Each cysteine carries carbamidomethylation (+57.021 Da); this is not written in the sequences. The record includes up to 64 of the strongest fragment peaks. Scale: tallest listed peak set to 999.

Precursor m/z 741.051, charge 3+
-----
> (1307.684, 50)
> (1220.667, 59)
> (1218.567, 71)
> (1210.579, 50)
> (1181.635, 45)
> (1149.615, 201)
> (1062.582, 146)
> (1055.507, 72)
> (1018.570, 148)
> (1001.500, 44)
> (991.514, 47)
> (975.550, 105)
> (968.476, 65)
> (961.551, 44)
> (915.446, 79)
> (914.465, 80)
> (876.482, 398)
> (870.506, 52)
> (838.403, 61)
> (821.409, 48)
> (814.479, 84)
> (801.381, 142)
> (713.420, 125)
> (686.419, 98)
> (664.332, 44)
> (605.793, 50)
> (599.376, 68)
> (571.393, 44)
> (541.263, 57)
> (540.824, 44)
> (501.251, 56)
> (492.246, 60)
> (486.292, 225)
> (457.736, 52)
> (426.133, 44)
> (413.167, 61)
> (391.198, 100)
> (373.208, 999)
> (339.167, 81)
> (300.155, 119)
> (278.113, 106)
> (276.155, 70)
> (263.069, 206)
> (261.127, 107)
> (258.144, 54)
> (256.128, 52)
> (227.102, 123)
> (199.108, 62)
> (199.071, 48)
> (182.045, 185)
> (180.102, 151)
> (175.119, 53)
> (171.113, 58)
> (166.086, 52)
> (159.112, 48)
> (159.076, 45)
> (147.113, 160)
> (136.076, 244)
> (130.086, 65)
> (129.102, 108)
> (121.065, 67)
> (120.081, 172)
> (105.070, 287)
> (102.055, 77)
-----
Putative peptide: LM(+15.99)KPDAELSASSVYNLLPEK (confident, 99%)
Chemical formula: C98H161N23O33S | Cleavages seen: 14 of 19 | Order taken from the database: L1-M2, K3-E7
Peak assignments:
147.11	y1
276.16	y2
373.21	y3
486.29	y4
599.38	y5
713.42	y6
876.48	y7
975.55	y8
1062.58	y9
1149.62	y10
1307.68	y12
261.13	b2
801.38	b7
914.47	b8
457.74	b8++
1001.50	b9
501.25	b9++
129.10	y1-H2O
130.09	y1-NH3
258.14	y2-H2O
492.25	b9-H2O++
1055.51	b10-NH3
664.33	b13-H2O++
159.08	internal SA
199.11	internal PE-CO
227.10	internal PE
278.11	internal YN
391.20	internal YNL
413.17	internal PDAE
102.06	immonium E
136.08	immonium Y

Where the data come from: Origin (species): Homo sapiens. Experimental condition: extract: depleted plasma, basic reversed-phase peptide fraction; fraction: 2. Fragmentation was carried out by HCD.